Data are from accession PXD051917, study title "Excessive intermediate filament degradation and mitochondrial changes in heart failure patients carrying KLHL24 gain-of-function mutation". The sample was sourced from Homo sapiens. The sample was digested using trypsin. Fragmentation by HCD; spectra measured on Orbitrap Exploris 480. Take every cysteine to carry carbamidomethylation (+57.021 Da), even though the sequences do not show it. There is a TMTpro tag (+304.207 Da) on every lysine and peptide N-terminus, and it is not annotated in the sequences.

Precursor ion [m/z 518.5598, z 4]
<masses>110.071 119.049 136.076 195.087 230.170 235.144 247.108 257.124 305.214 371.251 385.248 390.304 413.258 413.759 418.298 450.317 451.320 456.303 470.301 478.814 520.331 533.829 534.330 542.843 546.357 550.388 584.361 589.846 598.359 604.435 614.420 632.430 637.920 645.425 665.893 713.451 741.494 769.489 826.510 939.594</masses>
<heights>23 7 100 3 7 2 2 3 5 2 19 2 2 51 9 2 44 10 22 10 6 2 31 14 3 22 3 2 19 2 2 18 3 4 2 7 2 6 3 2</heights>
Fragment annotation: y1 +K 451.320, y2 +V 550.388, y3 +Y 713.451, b1 +L 418.298, b3 +TL 632.430, b4 +H 769.489, b4^2 385.248, b5 +G 826.510, b5^2 413.759, b6 +L 939.594, b6^2 470.301, b7^2 +Q 534.330, b8^2 +Q 598.359, b3-18 614.420, b8-17^2 589.846, a1 390.304, a3 604.435, a4 741.494, internal HG 195.087, internal QQ 257.124, imm. H 110.071, imm. Y 136.076, intact tag 305.214
Proposed sequence: LTLHGLQQYYVK, probability 0.99
Intensity explained: 83%; Bond coverage: 10 of 11; Observed mass: 2070.210 Da; Residues whose order the peaks leave open: T2-L3